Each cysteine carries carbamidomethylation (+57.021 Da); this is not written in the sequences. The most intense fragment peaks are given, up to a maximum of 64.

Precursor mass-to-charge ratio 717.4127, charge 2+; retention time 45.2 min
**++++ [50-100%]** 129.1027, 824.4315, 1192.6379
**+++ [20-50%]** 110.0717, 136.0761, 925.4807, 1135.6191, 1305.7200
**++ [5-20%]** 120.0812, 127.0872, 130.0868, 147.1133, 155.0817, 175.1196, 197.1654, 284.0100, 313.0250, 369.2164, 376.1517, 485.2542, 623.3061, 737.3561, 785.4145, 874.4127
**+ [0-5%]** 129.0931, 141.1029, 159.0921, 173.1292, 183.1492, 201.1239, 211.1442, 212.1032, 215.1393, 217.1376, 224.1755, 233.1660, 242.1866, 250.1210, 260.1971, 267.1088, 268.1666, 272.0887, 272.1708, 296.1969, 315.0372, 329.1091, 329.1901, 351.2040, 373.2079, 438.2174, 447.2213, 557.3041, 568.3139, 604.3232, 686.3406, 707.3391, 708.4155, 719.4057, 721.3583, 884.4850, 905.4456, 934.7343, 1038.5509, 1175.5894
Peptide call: KIGPITPLEFYR
How sure: 0.99
Other possibilities: nothing close
Molecular formula: C69H108N16O17
Mass error: +2.1 ppm
Share of listed intensity explained: 48%
Protein: Bleomycin hydrolase (BLMH, Q13867)
Residues: 244-255
Species: Homo sapiens
Peak identities: {"y1 +R": 175.1196, "y3 +FY": 485.2542, "y6 +PLE": 824.4315, "y7 +T": 925.4807, "y9 +PI": 1135.6191, "y9++": 568.3139, "y10 +G": 1192.6379, "y11 +I": 1305.7200, "b2 +KI": 242.1866, "b2-H2O": 224.1755, "int(GP-CO)": 127.0872, "int(GP)": 155.0817, "int(PI-CO)": 183.1492, "int(PI)": 211.1442, "int(IT)": 215.1393, "int(IGP)": 268.1666, "int(GPIT)": 369.2164, "F immonium": 120.0812, "Y immonium": 136.0761}

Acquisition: The material is from Homo sapiens. The spectra were recorded with HCD fragmentation.